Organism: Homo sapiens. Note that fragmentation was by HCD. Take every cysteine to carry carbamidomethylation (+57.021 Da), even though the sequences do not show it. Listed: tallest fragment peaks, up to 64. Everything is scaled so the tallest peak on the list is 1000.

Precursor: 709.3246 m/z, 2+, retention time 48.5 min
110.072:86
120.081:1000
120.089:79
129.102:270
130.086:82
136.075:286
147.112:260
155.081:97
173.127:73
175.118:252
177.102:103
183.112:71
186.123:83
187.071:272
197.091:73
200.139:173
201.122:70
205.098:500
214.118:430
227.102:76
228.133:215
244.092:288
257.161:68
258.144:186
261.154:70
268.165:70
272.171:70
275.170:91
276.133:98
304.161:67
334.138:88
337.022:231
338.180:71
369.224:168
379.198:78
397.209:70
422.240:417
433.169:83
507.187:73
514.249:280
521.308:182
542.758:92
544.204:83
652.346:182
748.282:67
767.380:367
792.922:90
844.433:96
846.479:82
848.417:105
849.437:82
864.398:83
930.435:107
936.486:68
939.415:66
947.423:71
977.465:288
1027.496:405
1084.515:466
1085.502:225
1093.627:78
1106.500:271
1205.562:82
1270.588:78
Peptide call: FGEGPYDMVFQK, confident
Formula: C66H92N14O19S | Precursor error: -2.6 ppm | Share of listed intensity explained: 60% | Protein match: Serine/threonine-protein kinase 16 (STK16, O75716) | Location: 230-241 | Measured neutral mass: 1416.635 Da | Residues the ladder does not order: none
Ions assigned:
147.112: y1
275.170: y2
422.240: y3
521.308: y4
652.346: y5
767.380: y6
930.435: y7
1027.496: y8
514.249: y8 2+
1084.515: y9
542.758: y9 2+
1270.588: y11
205.098: b2
334.138: b3
129.102: y1-H2O
130.086: y1-NH3
257.161: y2-H2O
258.144: y2-NH3
748.282: b7-H2O
177.102: a2
155.081: GP internal
187.071: GE internal
244.092: GEG internal
276.133: FQ internal
433.169: GPYD internal
507.187: PYDM internal
120.081: imm F
136.075: imm Y